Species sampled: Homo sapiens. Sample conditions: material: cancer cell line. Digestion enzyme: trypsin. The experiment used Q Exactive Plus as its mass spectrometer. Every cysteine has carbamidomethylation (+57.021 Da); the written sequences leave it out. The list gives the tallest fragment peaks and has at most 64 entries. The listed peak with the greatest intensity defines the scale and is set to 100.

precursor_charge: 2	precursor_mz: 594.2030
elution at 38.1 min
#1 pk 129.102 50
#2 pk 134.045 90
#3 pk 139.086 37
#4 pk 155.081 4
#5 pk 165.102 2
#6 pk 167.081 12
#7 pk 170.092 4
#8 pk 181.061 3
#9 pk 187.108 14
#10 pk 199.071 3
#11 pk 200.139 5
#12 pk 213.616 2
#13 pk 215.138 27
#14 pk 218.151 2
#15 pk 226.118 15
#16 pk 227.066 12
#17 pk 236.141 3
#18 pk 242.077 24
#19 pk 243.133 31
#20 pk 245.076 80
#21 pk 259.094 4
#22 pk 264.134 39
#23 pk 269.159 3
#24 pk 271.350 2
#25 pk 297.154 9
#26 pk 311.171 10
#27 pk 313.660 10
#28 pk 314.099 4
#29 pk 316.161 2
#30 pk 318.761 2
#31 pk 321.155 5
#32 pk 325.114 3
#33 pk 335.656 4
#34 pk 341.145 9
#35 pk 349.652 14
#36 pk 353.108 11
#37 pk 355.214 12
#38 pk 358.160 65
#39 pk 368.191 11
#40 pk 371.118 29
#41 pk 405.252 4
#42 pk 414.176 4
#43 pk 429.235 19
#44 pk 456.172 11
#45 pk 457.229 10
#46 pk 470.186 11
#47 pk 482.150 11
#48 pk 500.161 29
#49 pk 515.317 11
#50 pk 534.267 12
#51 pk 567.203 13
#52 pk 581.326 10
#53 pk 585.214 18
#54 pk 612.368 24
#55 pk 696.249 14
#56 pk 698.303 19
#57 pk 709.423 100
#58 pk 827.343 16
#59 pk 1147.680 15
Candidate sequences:
1. IEDVGS[Phospho]DEED - 0.99
Modifications: phosphorylation on S6 | Theoretical neutral mass: 1186.3915 Da | Precursor error: -0.0 ppm | Backbone bonds with an ion: 4 of 9 | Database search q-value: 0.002 | Peptide ends: one end was not made by the enzyme | Order not shown by the fragments: I1-E2, G5-E9
Fragment ions:
| m/z | ion |
|---|---|
| 134.045 | y1 |
| 215.138 | a2 |
| 243.133 | b2 |
| 245.076 | y2-H2O |
| 358.160 | b3 |
| 429.235 | a4 |
| 457.229 | b4 |
| 698.303 | b7-H3PO4 |
| 827.343 | b8-H3PO4 |